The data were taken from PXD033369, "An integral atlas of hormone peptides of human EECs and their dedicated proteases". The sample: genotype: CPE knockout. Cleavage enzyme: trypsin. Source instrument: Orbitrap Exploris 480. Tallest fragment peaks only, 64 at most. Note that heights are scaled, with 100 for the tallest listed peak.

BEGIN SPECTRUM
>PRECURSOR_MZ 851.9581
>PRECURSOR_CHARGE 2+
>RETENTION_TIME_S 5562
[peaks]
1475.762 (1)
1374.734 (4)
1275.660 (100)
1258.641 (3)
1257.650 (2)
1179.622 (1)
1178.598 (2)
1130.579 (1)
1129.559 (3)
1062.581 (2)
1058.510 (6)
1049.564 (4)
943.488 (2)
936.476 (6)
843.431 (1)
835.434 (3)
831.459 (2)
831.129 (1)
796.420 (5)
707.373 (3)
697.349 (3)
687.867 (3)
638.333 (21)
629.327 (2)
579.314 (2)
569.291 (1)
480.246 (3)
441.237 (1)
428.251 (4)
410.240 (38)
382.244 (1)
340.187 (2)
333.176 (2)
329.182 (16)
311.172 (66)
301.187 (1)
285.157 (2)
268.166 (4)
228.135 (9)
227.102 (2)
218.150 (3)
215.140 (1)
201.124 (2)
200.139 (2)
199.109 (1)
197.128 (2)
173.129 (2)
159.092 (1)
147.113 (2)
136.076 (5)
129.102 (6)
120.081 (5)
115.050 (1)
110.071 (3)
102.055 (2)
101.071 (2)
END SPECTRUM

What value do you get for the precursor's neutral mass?
Taking the proton mass 1.00728 off the m/z and then multiplying by 2 gives 1701.902 Da.

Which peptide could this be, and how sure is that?
1. (+43.01)-ALTVPELTQQVFDAK [good]

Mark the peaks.
101.071  immonium Q
102.055  immonium E
115.050  b1
120.081  immonium F
129.102  y1-H2O
147.113  y1
197.128  internal VP
199.109  internal PE-CO
200.139  a2
201.124  y2-NH3
215.140  internal LT
218.150  y2
227.102  internal PE
228.135  b2
301.187  a3
311.172  b3-H2O
329.182  b3
333.176  y3
340.187  internal PEL
410.240  b4-H2O
428.251  b4
441.237  internal PELT
480.246  y4
569.291  internal PELTQ
579.314  y5
629.327  y11-H2O 2+
638.333  y11 2+
687.867  y12 2+
697.349  internal PELTQQ
707.373  y6
835.434  y7
936.476  y8
1049.564  y9
1178.598  y10
1257.650  y11-H2O
1258.641  y11-NH3
1275.660  y11
1374.734  y12
1475.762  y13

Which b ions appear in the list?
b1, b2, b3 and b4.

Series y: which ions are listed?
y1, y2, y3, y4, y5, y6, y7, y8, y9, y10, y11, y12 and y13.

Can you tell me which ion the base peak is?
The peak at m/z 1275.660 belongs to y11, i.e. the last 11 residues (PELTQQVFDAK), charge 1+.